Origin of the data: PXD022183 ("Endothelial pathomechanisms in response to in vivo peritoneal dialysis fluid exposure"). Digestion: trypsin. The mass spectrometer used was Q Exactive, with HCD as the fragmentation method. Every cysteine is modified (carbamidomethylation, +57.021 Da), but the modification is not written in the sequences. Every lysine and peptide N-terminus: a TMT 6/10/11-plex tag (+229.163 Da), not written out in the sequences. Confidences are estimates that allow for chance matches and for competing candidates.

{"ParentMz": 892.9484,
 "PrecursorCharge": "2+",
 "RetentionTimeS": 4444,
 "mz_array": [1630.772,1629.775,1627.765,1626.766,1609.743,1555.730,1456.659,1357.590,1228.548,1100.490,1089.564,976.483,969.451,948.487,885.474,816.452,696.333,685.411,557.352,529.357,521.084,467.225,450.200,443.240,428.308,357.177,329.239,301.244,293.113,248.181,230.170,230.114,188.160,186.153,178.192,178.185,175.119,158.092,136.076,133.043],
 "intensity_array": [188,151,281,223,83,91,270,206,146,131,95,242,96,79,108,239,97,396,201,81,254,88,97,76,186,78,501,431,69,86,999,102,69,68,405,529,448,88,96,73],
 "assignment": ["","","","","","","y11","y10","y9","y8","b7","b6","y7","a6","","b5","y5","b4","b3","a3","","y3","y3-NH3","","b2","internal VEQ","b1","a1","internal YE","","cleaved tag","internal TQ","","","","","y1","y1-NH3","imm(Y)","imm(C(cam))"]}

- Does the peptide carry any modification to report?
  None.

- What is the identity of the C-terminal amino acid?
  Arginine (R).

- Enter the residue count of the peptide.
  Peptide length = 12 residues.

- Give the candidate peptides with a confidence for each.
  VVEQMCITQYER
Match confidence: 0.99